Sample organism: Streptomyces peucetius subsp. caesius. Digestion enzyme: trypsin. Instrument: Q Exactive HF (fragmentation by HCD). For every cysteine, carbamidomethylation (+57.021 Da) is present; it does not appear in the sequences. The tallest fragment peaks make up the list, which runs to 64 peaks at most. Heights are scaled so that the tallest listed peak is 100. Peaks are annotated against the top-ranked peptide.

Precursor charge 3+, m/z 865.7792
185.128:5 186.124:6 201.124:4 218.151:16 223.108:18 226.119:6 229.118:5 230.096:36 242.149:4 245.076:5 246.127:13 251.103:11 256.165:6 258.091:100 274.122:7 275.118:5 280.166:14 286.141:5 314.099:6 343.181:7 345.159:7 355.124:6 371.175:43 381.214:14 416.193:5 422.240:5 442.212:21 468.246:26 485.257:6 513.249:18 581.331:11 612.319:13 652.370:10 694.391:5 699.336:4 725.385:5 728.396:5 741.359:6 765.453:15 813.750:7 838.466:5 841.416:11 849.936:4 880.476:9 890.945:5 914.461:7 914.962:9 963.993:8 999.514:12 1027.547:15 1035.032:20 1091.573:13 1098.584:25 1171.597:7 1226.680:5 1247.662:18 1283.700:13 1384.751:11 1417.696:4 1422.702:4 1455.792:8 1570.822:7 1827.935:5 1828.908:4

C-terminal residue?
Lysine, K.

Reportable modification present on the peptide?
No modifications to list.

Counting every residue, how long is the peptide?
It contains 25 residues.

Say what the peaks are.
201.12 -> y2-NH3; 218.15 -> y2; 242.15 -> int AAV; 256.17 -> int IAA; 345.16 -> int CIA; 371.18 -> int PCI; 381.21 -> y3; 442.21 -> int PCIA; 468.25 -> y4; 513.25 -> int PCIAA; 581.33 -> y5; 612.32 -> int PCIAAV; 652.37 -> y6; 728.40 -> y14 2+; 765.45 -> y7; 813.75 -> y23 3+; 849.94 -> y16 2+; 880.48 -> y8; 914.46 -> y17 2+; 914.96 -> y17 2+ iso1; 963.99 -> y18 2+; 999.51 -> y19 2+; 1027.55 -> y9; 1035.03 -> y20 2+; 1091.57 -> y21 2+; 1098.58 -> y10; 1171.60 -> y22 2+; 1226.68 -> y11; 1283.70 -> y12; 1384.75 -> y13; 1455.79 -> y14; 1570.82 -> y15; 1827.94 -> y17

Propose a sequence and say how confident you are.
GVPCIAAVEQDATGKAFDLALSYAK
Posterior probability: 99%